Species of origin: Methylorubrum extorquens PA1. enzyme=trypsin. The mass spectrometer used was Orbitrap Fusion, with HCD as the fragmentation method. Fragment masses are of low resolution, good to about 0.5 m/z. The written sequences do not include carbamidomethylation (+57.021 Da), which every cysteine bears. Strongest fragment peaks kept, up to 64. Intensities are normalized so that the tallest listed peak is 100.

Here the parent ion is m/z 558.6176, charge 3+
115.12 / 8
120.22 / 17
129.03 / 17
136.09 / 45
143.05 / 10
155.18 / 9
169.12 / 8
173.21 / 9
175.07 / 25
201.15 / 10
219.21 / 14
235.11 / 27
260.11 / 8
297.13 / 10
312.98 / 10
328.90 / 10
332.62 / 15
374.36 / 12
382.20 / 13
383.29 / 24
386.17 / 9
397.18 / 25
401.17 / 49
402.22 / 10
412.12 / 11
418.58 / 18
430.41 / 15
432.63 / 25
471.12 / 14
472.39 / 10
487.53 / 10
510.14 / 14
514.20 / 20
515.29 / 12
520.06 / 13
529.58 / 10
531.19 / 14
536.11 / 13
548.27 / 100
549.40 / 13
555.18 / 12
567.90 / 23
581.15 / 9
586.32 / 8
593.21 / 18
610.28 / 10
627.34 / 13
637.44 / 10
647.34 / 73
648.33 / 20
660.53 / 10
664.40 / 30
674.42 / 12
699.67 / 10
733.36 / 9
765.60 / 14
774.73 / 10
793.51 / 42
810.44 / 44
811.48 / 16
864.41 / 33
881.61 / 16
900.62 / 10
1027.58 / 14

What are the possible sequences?
GRPAPGGAEAYVFPER [0.99]

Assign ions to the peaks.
{"548.27": "y4", "647.34": "y5", "401.17": "y3", "136.09": "Y immonium", "810.44": "y6", "793.51": "b9", "864.41": "b10", "664.40": "b8", "432.63": "b10(2+)", "175.07": "y1", "397.18": "b9(2+)", "514.20": "b11(2+)", "648.33": "y5 M+1", "120.22": "F immonium", "811.48": "y6 M+1", "332.62": "b8(2+)", "1027.58": "b11", "549.40": "y4 M+1", "382.20": "b4", "297.13": "b7(2+)", "201.15": "y3(2+)", "637.44": "b13(2+)", "402.22": "y3 M+1"}

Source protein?
Alpha-2-macroglobulin family protein (KEC54_08140, A0AAX3WL24), residues 532 to 547.

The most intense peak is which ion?
The peak at m/z 548.27 comes from y4, that is, the last 4 residues (FPER), charge 1+.